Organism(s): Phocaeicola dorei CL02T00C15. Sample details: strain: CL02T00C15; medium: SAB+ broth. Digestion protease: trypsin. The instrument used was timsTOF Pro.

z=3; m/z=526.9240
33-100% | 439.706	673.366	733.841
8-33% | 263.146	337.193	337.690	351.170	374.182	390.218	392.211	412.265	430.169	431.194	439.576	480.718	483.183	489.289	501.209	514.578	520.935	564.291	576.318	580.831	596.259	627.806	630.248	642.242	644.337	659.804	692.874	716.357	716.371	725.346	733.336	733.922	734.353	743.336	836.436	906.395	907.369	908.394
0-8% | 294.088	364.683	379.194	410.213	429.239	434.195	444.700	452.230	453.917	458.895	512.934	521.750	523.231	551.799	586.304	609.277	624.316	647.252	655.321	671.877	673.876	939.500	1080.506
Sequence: LFTHDEYPSVWGK (prob. 99%)
Formula: C75H103N17O21
Calculated mass: 1577.7514 Da
Share of listed intensity explained: 37%
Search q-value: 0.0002
Ions assigned: 390.218 y3, 489.289 y4, 576.318 y5, 673.366 y6, 337.193 y6++, 836.436 y7, 1080.506 y9, 609.277 y10++, 659.804 y11++, 733.336 y12++, 743.336 b6, 906.395 b7, 410.213 y7-NH3++, 444.700 b7-H2O++, 483.183 internal-THDE, 501.209 internal-FTHD